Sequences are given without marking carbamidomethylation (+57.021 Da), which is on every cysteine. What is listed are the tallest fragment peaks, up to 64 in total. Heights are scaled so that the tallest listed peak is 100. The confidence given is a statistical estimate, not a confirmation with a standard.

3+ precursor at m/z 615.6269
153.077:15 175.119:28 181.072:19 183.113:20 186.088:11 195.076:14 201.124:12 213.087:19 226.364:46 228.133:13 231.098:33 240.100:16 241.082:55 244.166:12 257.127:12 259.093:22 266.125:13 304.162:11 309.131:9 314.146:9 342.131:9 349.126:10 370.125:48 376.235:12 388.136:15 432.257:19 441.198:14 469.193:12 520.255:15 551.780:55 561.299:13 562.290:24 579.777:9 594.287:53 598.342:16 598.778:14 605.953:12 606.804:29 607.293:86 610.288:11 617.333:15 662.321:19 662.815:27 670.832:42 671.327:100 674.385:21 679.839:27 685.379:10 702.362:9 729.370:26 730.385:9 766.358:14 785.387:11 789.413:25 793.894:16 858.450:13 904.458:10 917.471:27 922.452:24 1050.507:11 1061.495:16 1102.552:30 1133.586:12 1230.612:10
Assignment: EEEVQQGQQDLEKER
Chance of being right: 0.99
Modified residues: none; Share of listed intensity explained: 58%; Cleavages seen: 12 of 14; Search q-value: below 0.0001; Protein: A-kinase anchor protein 13 (AKAP13, Q12802); Protein's organism: Homo sapiens; Observed mass: 1843.859 Da
What each peak is:
- y1+, 175.119
- y2+, 304.162
- y3+, 432.257
- y4+, 561.299
- y5+, 674.385
- y6+, 789.413
- y7+, 917.471
- y9+, 1102.552
- y9++, 551.780
- y10+, 1230.612
- y11++, 679.839
- y12++, 729.370
- y13++, 793.894
- b2+, 259.093
- b3+, 388.136
- y10-H2O++, 606.804
- y10-NH3++, 607.293
- y11-H2O++, 670.832
- y11-NH3++, 671.327
- y13-NH3++, 785.387
- b2-H2O+, 241.082
- b3-H2O+, 370.125
- b4-H2O+, 469.193
- a2+, 231.098
- int QG, 186.088
- int VQ, 228.133
- int QQ, 257.127
- int QQG, 314.146

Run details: The specimen is from Homo sapiens. Sample details: strain: MCF7; material: cells; extract: pan-14-3-3 immunoprecipitation. Proteins were proteolysed with trypsin. Instrument: Orbitrap Exploris 480 (fragmentation by HCD).